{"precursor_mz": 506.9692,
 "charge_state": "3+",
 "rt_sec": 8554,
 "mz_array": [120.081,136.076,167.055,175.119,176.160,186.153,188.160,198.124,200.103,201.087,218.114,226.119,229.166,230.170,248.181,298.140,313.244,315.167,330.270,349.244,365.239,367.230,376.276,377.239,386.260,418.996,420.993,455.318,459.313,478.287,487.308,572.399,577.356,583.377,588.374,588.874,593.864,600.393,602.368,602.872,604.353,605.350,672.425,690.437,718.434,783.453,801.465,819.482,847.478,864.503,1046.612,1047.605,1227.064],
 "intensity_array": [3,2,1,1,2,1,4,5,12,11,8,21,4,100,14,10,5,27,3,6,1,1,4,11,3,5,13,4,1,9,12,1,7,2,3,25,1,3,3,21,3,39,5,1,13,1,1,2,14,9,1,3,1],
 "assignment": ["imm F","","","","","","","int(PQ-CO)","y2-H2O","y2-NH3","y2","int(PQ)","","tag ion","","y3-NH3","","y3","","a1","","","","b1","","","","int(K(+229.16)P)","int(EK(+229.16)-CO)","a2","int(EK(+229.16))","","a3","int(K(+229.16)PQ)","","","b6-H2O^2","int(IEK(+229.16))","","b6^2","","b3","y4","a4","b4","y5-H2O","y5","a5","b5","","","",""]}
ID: (+229.16)-FEVIEK(+229.16)PQA
P(correct): 99%
PTMs: a TMT 6/10/11-plex tag on the N-terminus and a TMT 6/10/11-plex tag on K6; Monoisotopic mass: 1517.8859 Da; Error: -0.1 ppm; Explained intensity: 75%; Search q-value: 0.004; Stretches of unproven order: E2-V3, Q8-A9

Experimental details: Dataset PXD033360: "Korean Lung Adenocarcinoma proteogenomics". The sample originates from Homo sapiens. Sample details: material: lung tissue; clinical group: never-smoker lung adenocarcinoma without EGFR or ALK alteration; extract: tryptic peptides, high-pH reversed-phase fraction, global proteome; fraction: 2. The proteins had been digested by trypsin. Fragmentation was carried out by HCD, with Q Exactive as the instrument.